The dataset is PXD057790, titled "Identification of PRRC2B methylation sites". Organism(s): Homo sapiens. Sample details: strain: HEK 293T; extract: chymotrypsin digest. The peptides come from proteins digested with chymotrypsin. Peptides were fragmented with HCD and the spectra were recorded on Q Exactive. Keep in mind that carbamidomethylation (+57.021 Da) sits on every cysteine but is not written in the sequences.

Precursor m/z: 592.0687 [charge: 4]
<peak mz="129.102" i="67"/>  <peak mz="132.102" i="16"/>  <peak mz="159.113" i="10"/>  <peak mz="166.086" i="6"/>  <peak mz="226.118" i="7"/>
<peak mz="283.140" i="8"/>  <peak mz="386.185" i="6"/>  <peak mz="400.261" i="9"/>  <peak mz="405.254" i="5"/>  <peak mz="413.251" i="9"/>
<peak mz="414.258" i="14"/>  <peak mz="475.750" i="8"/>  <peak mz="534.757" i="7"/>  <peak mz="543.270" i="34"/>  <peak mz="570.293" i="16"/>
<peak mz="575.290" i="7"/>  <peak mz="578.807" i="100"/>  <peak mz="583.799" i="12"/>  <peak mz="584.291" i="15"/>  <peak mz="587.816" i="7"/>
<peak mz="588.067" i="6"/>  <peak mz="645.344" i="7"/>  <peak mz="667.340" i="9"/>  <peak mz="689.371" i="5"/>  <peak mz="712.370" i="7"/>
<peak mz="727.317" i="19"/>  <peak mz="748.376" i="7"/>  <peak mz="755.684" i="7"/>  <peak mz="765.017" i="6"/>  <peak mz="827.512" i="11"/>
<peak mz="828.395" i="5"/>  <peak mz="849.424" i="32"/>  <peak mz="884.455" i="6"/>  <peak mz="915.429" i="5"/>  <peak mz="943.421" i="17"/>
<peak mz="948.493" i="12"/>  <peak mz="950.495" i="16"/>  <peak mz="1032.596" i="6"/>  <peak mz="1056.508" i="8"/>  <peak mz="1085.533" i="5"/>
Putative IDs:
1. GNKIGKPHTVPCKVTGRCGSVL 0.90
Chemical formula: C100H173N33O29S2
Error: -2.6 ppm
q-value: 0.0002
Source protein: Small ribosomal subunit protein uS5 (RPS2, P15880)
Location: 171-192
Species: Homo sapiens
Neutral mass: 2364.246 Da
Order not fixed by the main ion series: G1-K3, G5-K6, P7-V10, P11-C12, G16-S20
Peaks accounted for: {"849.424": "y8", "132.102": "y1", "948.493": "y9", "413.251": "b4", "667.340": "y12²⁺", "283.140": "b3-NH3", "748.376": "y7", "712.370": "b20³⁺", "645.344": "b12²⁺", "587.816": "precursor-NH3⁴⁺", "1032.596": "b10", "588.067": "precursor-NH3⁴⁺ M+1", "386.185": "internal PCK", "884.455": "y16²⁺", "689.371": "y19³⁺"}